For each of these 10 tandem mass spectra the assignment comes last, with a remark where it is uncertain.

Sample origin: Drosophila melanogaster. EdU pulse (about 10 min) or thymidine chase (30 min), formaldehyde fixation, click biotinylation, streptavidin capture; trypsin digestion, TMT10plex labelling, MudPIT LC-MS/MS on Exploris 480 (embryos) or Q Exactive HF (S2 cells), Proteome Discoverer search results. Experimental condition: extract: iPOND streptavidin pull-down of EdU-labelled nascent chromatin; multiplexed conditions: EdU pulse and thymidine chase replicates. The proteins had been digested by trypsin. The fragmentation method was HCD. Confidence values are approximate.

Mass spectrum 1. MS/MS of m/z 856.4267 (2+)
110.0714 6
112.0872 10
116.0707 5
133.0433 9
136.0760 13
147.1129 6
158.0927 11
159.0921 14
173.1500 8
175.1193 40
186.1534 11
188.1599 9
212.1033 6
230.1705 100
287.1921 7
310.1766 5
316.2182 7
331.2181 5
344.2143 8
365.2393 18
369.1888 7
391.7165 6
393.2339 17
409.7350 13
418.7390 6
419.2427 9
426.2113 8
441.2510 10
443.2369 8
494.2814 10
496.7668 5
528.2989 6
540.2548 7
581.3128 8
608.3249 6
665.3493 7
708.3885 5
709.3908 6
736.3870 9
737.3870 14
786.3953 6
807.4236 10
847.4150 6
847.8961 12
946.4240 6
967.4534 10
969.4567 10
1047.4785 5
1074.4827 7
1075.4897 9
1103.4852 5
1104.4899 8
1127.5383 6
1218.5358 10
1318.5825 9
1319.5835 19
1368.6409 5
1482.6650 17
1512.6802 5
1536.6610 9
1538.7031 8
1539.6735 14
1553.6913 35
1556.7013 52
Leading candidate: (+229.16)-GGPSSNGC(+57.02)QITTFR isolated at M+1 0.90
Ions assigned: 112.0872 = R-NH3 immonium; 133.0433 = C(cam) immonium; 158.0927 = y1-NH3; 175.1193 = y1; 230.1705 = intact tag; 287.1921 = b1; 316.2182 = a2; 344.2143 = b2; 528.2989 = b4; 540.2548 = y9-NH3++; 786.3953 = b7; 847.4150 = parent-NH3++; 946.4240 = b8; 1074.4827 = b9; 1075.4897 = b9 M+1

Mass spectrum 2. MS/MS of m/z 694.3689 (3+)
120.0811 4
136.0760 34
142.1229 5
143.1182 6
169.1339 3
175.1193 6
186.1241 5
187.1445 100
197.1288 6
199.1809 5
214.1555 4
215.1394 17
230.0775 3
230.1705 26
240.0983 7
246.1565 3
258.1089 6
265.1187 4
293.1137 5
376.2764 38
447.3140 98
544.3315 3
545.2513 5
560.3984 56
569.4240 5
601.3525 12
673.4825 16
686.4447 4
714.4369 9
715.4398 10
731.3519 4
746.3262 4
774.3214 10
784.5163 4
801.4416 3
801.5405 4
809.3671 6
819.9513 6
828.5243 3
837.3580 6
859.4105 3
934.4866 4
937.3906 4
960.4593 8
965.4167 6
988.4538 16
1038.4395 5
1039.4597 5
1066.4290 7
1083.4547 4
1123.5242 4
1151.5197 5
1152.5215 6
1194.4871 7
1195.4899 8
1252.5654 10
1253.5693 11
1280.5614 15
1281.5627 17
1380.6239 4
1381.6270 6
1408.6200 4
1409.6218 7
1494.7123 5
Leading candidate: TLNDMRQEYEQLIAK(+229.16) 0.99
Ions assigned: 136.0760 = Y immonium; 187.1445 = a2; 197.1288 = b2-H2O; 215.1394 = b2; 230.0775 = internal ND; 230.1705 = intact tag; 240.0983 = internal QE-H2O; 258.1089 = internal QE; 265.1187 = internal EY-CO; 293.1137 = internal EY; 376.2764 = y1; 447.3140 = y2; 545.2513 = internal MRQE; 560.3984 = y3; 673.4825 = y4; 731.3519 = b6; 784.5163 = y5-NH3; 801.5405 = y5; 859.4105 = b7; 960.4593 = a8; 988.4538 = b8; 1123.5242 = a9; 1151.5197 = b9; 1152.5215 = b9 M+1; 1252.5654 = a10; 1253.5693 = a10 M+1; 1280.5614 = b10; 1281.5627 = b10 M+1; 1380.6239 = a11; 1381.6270 = a11 M+1; 1408.6200 = b11; 1409.6218 = b11 M+1

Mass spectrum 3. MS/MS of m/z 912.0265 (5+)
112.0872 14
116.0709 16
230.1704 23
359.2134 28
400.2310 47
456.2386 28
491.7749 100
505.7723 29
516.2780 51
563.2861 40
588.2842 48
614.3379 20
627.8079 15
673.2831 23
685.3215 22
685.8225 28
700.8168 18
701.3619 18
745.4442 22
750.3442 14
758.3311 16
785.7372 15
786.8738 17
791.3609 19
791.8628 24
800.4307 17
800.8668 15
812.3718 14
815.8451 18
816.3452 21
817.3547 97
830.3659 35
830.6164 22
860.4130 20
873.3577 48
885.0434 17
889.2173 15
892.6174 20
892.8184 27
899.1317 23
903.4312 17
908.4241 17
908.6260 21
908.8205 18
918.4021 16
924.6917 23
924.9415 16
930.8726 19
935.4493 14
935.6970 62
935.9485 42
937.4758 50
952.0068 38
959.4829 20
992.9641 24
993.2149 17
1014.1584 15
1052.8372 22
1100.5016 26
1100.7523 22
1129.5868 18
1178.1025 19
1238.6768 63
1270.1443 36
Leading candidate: (+229.16)-ENDNDTPRNDDDDDRPSPPEEPAAGPRDPEVLVATEQRP isolated at M+1 0.90
Ions assigned: 112.0872 = R-NH3 immonium; 116.0709 = y1; 230.1704 = intact tag; 359.2134 = b1; 400.2310 = y3; 588.2842 = b3; 700.8168 = b10++; 701.3619 = y6; 758.3311 = b11++; 785.7372 = y22+++; 800.4307 = y7; 815.8451 = b12++; 816.3452 = b12++ M+1; 817.3547 = b5; 873.3577 = b13++; 885.0434 = b21+++; 899.1317 = y25+++; 908.4241 = parent-NH3^5; 908.6260 = parent-NH3^5 M+1; 908.8205 = parent-NH3^5 M+2; 918.4021 = b6; 930.8726 = b14++; 937.4758 = y26+++; 952.0068 = y18++; 1014.1584 = y28+++; 1129.5868 = y21++; 1178.1025 = y22++; 1238.6768 = y11; 1270.1443 = y24++

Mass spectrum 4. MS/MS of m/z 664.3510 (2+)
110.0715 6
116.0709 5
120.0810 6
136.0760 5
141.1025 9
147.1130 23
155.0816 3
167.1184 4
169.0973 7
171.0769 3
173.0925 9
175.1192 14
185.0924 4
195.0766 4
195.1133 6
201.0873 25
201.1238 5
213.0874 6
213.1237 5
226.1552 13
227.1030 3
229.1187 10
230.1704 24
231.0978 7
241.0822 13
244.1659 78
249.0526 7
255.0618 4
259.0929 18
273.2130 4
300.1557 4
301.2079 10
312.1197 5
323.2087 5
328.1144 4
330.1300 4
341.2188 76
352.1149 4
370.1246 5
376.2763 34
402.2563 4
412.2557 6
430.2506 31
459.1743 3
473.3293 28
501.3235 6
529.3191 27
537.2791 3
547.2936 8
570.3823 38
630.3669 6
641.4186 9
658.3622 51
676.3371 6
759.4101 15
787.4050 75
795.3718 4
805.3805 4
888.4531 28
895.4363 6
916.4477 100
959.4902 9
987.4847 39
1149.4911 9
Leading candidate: AEVEEEAPPK(+229.16) 0.80
Ions assigned: 173.0925 = a2; 201.0873 = b2; 230.1704 = intact tag; 300.1557 = b3; 376.2763 = y1; 473.3293 = y2; 570.3823 = y3; 641.4186 = y4

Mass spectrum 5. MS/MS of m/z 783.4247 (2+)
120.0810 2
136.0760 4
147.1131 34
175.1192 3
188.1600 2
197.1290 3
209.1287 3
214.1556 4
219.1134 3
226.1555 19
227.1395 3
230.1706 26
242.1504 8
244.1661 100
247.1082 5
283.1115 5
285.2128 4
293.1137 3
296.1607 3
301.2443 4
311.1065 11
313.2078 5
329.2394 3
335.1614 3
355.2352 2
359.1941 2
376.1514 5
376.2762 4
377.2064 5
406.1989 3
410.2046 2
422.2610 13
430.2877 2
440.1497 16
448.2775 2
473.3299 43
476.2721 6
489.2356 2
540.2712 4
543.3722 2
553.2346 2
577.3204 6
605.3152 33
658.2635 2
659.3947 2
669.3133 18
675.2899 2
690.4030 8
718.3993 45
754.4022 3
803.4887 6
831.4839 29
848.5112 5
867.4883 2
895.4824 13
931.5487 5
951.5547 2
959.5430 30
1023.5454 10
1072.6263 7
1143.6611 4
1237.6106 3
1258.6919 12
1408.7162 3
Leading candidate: M(+15.99)YELIQIADPK(+229.16) 0.50
Ions assigned: 136.0760 = Y immonium; 230.1706 = intact tag; 247.1082 = b2-CH4SO; 283.1115 = a2; 311.1065 = b2; 376.1514 = b3-CH4SO; 376.2762 = y1; 440.1497 = b3; 473.3299 = y2; 489.2356 = b4-CH4SO; 553.2346 = b4; 659.3947 = y4

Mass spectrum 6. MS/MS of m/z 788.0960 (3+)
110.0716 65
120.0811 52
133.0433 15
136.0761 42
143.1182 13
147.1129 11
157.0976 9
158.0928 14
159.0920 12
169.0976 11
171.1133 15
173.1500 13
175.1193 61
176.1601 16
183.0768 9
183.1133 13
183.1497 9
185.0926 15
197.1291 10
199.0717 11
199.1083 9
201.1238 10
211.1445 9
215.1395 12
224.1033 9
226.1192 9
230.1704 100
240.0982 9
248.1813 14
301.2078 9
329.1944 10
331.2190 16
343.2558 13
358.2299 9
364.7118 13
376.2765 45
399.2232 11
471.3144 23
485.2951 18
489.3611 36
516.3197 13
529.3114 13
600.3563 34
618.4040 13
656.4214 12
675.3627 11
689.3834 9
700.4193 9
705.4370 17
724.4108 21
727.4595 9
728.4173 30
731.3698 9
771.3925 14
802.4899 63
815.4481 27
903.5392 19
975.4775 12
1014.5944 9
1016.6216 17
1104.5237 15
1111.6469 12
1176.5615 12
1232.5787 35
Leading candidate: (+229.16)-AGLEQSC(+57.02)EAGIITPSELK(+229.16) isolated at M+1 0.99
Ions assigned: 133.0433 = C(cam) immonium; 230.1704 = intact tag; 301.2078 = b1; 358.2299 = b2; 376.2765 = y1; 399.2232 = internal ITPS; 471.3144 = b3; 489.3611 = y2; 600.3563 = b4; 618.4040 = y3; 700.4193 = a5; 705.4370 = y4; 728.4173 = b5; 802.4899 = y5; 815.4481 = b6; 903.5392 = y6; 975.4775 = b7; 1016.6216 = y7; 1104.5237 = b8; 1232.5787 = b10

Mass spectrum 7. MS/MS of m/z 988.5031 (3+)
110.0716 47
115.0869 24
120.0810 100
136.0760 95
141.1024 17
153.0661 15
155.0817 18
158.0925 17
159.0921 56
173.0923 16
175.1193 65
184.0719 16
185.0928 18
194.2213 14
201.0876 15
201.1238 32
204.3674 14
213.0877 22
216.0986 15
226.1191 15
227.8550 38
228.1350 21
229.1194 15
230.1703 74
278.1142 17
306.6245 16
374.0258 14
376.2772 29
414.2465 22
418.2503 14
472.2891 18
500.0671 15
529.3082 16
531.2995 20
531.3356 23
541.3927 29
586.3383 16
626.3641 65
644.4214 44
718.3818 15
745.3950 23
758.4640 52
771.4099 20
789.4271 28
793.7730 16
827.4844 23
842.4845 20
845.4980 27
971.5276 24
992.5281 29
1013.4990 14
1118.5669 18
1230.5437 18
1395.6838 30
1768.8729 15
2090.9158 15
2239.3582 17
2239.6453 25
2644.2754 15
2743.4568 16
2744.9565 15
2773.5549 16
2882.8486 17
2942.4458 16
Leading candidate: (+229.16)-STLINSM(+15.99)FLSDIYNAEQYPGPSLR isolated at M+2 0.90
Ions assigned: 120.0810 = F immonium; 136.0760 = Y immonium; 158.0925 = y1-NH3; 175.1193 = y1; 228.1350 = y4-NH3++; 230.1703 = intact tag; 418.2503 = b2; 472.2891 = y4; 529.3082 = y5; 531.3356 = b3; 626.3641 = y6; 644.4214 = b4; 758.4640 = b5; 771.4099 = y7-H2O; 789.4271 = y7; 827.4844 = b6-H2O; 845.4980 = b6; 992.5281 = b7

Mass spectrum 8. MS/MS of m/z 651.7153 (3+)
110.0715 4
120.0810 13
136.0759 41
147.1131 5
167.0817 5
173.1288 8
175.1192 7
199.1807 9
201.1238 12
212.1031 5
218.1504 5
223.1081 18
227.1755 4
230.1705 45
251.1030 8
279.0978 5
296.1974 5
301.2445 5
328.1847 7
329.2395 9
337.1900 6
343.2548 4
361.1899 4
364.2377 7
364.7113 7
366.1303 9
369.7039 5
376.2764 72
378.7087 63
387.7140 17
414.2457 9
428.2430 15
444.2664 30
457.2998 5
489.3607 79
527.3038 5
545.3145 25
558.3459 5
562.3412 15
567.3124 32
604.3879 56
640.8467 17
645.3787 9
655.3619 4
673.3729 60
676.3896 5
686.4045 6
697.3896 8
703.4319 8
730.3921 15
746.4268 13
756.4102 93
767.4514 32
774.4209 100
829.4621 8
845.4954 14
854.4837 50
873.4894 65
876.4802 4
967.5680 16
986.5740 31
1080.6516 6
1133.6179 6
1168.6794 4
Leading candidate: (+229.16)-VQSERGWM(+15.99)K(+229.16)K(+229.16) isolated at M+1 0.85 or (+229.16)-VQSERGW(+15.99)MK(+229.16)K(+229.16) isolated at M+1 0.10
Ions assigned (best match): 230.1705 = intact tag; 301.2445 = a1; 329.2395 = b1; 376.2764 = y1; 457.2998 = b2; 527.3038 = b3-NH3; 562.3412 = y5++; 645.3787 = parent-H2O+++; 655.3619 = b4-H2O; 673.3729 = b4

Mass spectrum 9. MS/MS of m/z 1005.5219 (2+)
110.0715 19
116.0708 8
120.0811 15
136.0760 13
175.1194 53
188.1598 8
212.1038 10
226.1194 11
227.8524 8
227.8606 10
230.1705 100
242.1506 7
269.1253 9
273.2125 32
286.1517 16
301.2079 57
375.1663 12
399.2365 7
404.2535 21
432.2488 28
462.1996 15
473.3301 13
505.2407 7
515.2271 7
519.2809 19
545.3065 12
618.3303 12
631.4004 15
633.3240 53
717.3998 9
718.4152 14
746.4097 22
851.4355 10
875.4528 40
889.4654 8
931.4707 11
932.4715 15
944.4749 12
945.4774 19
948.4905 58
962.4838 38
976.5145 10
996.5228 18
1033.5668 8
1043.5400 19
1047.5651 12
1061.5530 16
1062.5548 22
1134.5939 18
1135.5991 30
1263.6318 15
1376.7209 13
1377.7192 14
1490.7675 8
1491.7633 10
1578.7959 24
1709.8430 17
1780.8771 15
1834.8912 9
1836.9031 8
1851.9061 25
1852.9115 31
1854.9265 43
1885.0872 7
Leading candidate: (+229.16)-AMSNLESVPGGYSALQR isolated at M+1 0.99
Ions assigned: 136.0760 = Y immonium; 175.1194 = y1; 212.1038 = internal PGG; 230.1705 = intact tag; 242.1506 = internal LQ; 273.2125 = a1; 286.1517 = y2-NH3; 301.2079 = b1; 375.1663 = internal PGGY; 399.2365 = y3-NH3; 404.2535 = a2; 432.2488 = b2; 462.1996 = internal PGGYS; 519.2809 = b3; 633.3240 = b4; 718.4152 = a5; 746.4097 = b5; 851.4355 = y8; 875.4528 = b6; 931.4707 = y9-NH3; 932.4715 = y9-NH3 M+1; 944.4749 = b7-H2O; 945.4774 = b7-H2O M+1; 948.4905 = y9; 962.4838 = b7; 1043.5400 = b8-H2O; 1047.5651 = y10; 1061.5530 = b8; 1062.5548 = b8 M+1; 1134.5939 = y11; 1135.5991 = y11 M+1; 1263.6318 = y12; 1376.7209 = y13; 1377.7192 = y13 M+1; 1490.7675 = y14; 1491.7633 = y14 M+1

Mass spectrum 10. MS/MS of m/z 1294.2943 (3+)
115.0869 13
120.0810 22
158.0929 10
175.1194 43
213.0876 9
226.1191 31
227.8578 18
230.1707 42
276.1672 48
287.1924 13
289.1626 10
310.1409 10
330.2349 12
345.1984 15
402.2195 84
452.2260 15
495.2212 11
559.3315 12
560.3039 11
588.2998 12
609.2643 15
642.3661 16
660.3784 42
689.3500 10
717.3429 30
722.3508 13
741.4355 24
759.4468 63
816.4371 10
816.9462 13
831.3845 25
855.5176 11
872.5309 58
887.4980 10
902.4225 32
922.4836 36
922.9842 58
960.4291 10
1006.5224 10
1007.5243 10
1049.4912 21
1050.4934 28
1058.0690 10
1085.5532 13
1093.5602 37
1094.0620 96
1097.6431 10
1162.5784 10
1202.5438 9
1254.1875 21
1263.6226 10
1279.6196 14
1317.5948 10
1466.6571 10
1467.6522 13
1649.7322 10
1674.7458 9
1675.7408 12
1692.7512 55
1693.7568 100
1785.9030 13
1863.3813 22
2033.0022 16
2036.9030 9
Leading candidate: (+229.16)-GDWENAFITLVRPDQVDPEGGC(+57.02)GELAAATSSETR isolated at M+3 0.90
Ions assigned: 120.0810 = F immonium; 158.0929 = y1-NH3; 175.1194 = y1; 230.1707 = intact tag; 276.1672 = y2; 287.1924 = b1; 402.2195 = b2; 560.3039 = a3; 588.2998 = b3; 689.3500 = a4; 717.3429 = b4; 816.4371 = b12++; 816.9462 = b12++ M+1; 831.3845 = b5; 902.4225 = b6; 922.4836 = b14++; 922.9842 = b14++ M+1; 1006.5224 = y10; 1007.5243 = y10 M+1; 1049.4912 = b7; 1050.4934 = b7 M+1; 1093.5602 = b17++; 1094.0620 = b17++ M+1; 1162.5784 = b8; 1263.6226 = b9; 1466.6571 = y15; 1467.6522 = y15 M+1; 1674.7458 = y17-H2O; 1675.7408 = y17-NH3; 1692.7512 = y17; 1693.7568 = y17 M+1